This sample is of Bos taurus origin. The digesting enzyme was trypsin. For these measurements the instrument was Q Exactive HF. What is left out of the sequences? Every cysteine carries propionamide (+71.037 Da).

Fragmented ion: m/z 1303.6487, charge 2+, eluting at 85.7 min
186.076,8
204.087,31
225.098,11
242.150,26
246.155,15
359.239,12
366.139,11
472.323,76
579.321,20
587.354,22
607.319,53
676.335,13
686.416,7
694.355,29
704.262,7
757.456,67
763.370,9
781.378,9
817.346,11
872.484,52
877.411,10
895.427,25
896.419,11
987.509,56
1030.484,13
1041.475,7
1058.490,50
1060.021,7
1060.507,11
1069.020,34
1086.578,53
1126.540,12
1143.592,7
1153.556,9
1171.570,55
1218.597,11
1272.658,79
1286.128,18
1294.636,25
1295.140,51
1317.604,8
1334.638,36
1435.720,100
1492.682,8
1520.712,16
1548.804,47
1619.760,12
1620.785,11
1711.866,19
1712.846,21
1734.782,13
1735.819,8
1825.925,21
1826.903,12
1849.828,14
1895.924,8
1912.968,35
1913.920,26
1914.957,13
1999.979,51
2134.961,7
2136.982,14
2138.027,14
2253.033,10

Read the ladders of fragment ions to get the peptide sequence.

The precursor's neutral mass is 2605.283 Da, given m/z 1303.6487 and charge 2+.

y ions: C-terminus first, starting mass water plus a proton (19.018):
y2 246.155: +227.137 = a gap, perhaps A + R, or L/I + N, or Q + V
y3 359.239: +113.084 = L/I
y4 472.323: +113.084 = L/I
y5 587.354: +115.031 = D
y6 686.416: +99.062 = V
y7 757.456: +71.040 = A
y8 872.484: +115.028 = D
y9 987.509: +115.025 = D
y10 1086.578: +99.069 = V
y11 1272.658: +186.080 = W
y12 1435.720: +163.062 = Y
y13 1548.804: +113.084 = L/I
y14 1711.866: +163.062 = Y
y15 1825.925: +114.059 = N
y16 1912.968: +87.043 = S
Going from the last y ion to the whole peptide (MH+): 693.32 = a stretch of undetermined residues

Series: b; read from: N-terminus; start: a proton (1.007):
b? 242.150: +241.143 = a gap, perhaps L/I + Q
b? 607.319: +365.169 = a stretch of undetermined residues
b? 694.355: +87.036 = S
b? 781.378: +87.023 = S
b? 895.427: +114.049 = N
b? 1058.490: +163.063 = Y
b? 1171.570: +113.080 = L/I
b? 1334.638: +163.068 = Y
b? 1520.712: +186.074 = W
b? 1849.828: +329.116 = a stretch of undetermined residues
b? 2134.961: +285.133 = a gap, perhaps E + R, or V + W

So far the sequence reads <gap 241.143><gap 365.169>SSNYLYWVDDAVDLL<gap 227.137>, with masses in place of the unread parts. Mass does not tell L from I, so L stands for either.

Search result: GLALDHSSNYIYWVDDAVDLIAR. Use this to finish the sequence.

241.143 = GLA (calculated 241.143)
365.169 = LDH (calculated 365.170)
227.137 = AR (calculated 227.138)
The peptide's calculated mass is 2605.281 Da.

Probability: 99%
Peak identities:
m/z 246.155: y(2)
m/z 359.239: y(3)
m/z 472.323: y(4)
m/z 587.354: y(5)
m/z 686.416: y(6)
m/z 757.456: y(7)
m/z 872.484: y(8)
m/z 987.509: y(9)
m/z 1086.578: y(10)
m/z 1272.658: y(11)
m/z 1435.720: y(12)
m/z 1548.804: y(13)
m/z 1711.866: y(14)
m/z 1825.925: y(15)
m/z 1912.968: y(16)
m/z 1999.979: y(17)
m/z 1069.020: y(18)(2+)
m/z 1126.540: y(19)(2+)
m/z 1218.597: y(21)(2+)
m/z 242.150: b(3)
m/z 607.319: b(6)
m/z 694.355: b(7)
m/z 781.378: b(8)
m/z 895.427: b(9)
m/z 1058.490: b(10)
m/z 1171.570: b(11)
m/z 1334.638: b(12)
m/z 1520.712: b(13)
m/z 1619.760: b(14)
m/z 1849.828: b(16)
m/z 2134.961: b(19)
m/z 1895.924: y(16)-NH3
m/z 1060.021: y(18)-H2O(2+)
m/z 1060.507: y(18)-NH3(2+)
m/z 676.335: b(7)-H2O
m/z 763.370: b(8)-H2O
m/z 877.411: b(9)-H2O
m/z 1041.475: b(10)-NH3
m/z 1153.556: b(11)-H2O
m/z 1317.604: b(12)-NH3
m/z 579.321: a(6)
m/z 1294.636: precursor-H2O(2+)
m/z 1295.140: precursor-NH3(2+)
m/z 225.098: HS internal